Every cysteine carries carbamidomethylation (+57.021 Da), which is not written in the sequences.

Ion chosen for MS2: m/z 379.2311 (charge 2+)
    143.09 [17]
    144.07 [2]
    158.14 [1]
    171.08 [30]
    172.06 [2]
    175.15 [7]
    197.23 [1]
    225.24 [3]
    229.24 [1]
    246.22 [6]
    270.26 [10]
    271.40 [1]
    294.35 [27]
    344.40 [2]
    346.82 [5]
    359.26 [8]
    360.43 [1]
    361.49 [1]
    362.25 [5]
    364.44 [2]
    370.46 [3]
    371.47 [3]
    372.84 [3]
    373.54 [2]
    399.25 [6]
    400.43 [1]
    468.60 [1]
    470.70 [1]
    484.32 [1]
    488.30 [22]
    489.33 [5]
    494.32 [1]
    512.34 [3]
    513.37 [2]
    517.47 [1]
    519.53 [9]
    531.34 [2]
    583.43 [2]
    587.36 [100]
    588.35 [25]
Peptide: AVVEIAR [very high]
Chemical formula: C33H60N10O10; Mass error: -2.3 ppm; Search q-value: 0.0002; Observed mass: 756.448 Da; Order not fixed by the main ion series: A1-V2
Peak labels:
143.09	a2
171.08	b2
175.15	y1
246.22	y2
270.26	b3
294.35	y5(2+)
359.26	y3
360.43	y3 isotope
399.25	b4
400.43	b4 isotope
488.30	y4
489.33	y4 isotope
512.34	b5
587.36	y5
588.35	y5 isotope

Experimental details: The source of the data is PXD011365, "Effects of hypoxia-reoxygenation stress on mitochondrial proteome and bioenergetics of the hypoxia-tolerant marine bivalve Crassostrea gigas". The sample was prepared from Magallana gigas. Conditions of this sample: material: gill mitochondria; extract: phosphoprotein-enriched mitochondrial proteins. Proteolysis: trypsin. The fragment scans are low resolution (about ±0.5 m/z).